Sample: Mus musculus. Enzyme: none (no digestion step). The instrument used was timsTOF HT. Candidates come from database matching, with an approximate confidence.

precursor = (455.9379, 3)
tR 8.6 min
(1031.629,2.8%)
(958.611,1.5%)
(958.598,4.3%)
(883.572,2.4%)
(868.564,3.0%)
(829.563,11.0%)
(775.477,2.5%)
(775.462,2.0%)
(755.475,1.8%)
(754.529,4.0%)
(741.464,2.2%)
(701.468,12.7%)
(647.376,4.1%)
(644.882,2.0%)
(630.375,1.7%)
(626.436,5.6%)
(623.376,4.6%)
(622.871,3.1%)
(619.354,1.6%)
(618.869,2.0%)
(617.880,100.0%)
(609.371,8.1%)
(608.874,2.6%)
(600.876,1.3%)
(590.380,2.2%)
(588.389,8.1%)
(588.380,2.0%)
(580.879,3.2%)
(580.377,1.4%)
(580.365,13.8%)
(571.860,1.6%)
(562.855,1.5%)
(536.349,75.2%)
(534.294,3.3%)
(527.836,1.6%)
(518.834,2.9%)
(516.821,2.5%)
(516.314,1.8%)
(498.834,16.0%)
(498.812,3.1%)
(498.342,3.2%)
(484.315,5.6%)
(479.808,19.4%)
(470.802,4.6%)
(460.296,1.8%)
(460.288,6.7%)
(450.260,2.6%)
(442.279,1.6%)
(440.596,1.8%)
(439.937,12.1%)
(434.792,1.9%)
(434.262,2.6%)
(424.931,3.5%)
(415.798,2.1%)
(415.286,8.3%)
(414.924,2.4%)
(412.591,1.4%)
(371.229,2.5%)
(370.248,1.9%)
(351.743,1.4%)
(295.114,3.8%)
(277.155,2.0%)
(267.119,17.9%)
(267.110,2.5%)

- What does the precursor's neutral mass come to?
  By the relation M = (m/z − 1.00728) × 3, M is 1364.792 Da.

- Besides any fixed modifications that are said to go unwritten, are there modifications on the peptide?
  No, nothing to report.

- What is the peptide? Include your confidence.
  MYLEKLKQKKG, confident

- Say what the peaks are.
  617.880 -> y10²⁺ | 536.349 -> y9²⁺ | 479.808 -> y8²⁺ | 267.119 -> a2 | 701.468 -> y6 | 829.563 -> y7 | 415.286 -> y7²⁺ | 609.371 -> y10-NH3²⁺ | 460.288 -> y4 | 484.315 -> internal LEKL | 470.802 -> y8-H2O²⁺ | 958.598 -> y8 | 295.114 -> b2 | 534.294 -> internal YLEK | 498.342 -> internal KLKQ | 608.874 -> y10-H2O²⁺ | 450.260 -> precursor-NH3³⁺ | 371.229 -> internal LEK | 588.380 -> y5 | 277.155 -> internal YL | 370.248 -> internal LKQ | 527.836 -> y9-NH3²⁺ | 442.279 -> y4-H2O

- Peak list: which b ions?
  b2.

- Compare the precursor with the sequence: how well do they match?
  The theoretical value, m/z 455.9356, yields a relative error of +5.0 ppm.

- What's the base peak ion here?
  m/z 617.880 is identified as y10²⁺, representing the last 10 residues (YLEKLKQKKG), charge 2+.